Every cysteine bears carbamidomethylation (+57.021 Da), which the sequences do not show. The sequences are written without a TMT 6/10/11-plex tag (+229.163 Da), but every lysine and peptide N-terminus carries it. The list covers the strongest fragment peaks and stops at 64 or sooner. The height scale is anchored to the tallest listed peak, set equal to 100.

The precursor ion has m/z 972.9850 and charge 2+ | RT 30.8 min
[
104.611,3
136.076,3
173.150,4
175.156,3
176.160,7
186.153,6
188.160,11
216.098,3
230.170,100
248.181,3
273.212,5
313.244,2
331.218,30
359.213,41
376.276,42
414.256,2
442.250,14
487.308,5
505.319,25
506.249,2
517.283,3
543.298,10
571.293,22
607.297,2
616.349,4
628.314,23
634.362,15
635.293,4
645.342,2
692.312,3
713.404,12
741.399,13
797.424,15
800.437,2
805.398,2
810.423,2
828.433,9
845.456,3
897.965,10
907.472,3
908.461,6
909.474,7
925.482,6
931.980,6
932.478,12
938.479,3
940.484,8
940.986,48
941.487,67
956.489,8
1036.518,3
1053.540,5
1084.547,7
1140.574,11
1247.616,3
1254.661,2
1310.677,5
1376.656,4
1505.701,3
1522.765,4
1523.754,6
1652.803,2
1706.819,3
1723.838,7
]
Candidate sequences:
* EM[+15.9949]EGLSQQYEEK - 99%
PTMs: oxidation on M2; Formula: C77[13C]8H135N17[15N]2O30S; Explained intensity: 79%; Backbone bonds with an ion: 11 of 11; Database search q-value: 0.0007; Observed mass: 1943.955 Da
Peak annotations: 136.08 imm Y, 230.17 tag ion, 331.22 a1, 359.21 b1, 376.28 y1, 442.25 b2-CH4SO, 487.31 y2-H2O, 505.32 y2, 506.25 b2, 571.29 b3-CH4SO, 607.30 a3, 616.35 y3-H2O, 628.31 b4-CH4SO, 634.36 y3, 635.29 b3, 692.31 b4, 741.40 b5-CH4SO, 797.42 y4, 805.40 b5, 828.43 b6-CH4SO, 907.47 y5-H2O, 908.46 y5-NH3, 925.48 y5, 940.99 precursor-CH4SO++, 941.49 precursor-CH4SO++ isotope, 956.49 b7-CH4SO, 1036.52 y6-NH3, 1053.54 y6, 1084.55 b8-CH4SO, 1140.57 y7, 1247.62 b9-CH4SO, 1310.68 y9, 1376.66 b10-CH4SO, 1505.70 b11-CH4SO, 1522.77 y11-CH4SO

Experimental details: Organism: Mus musculus. Recorded for this sample: strain: C57BL/6 background; material: tibialis anterior muscle; health: mixed: healthy and Duchenne muscular dystrophy models; multiplexed genotypes: wild type, mdx, mdx52 (3 mice each); fraction: IEF fraction 25. Protease: trypsin. Spectra were recorded on Q Exactive using HCD fragmentation.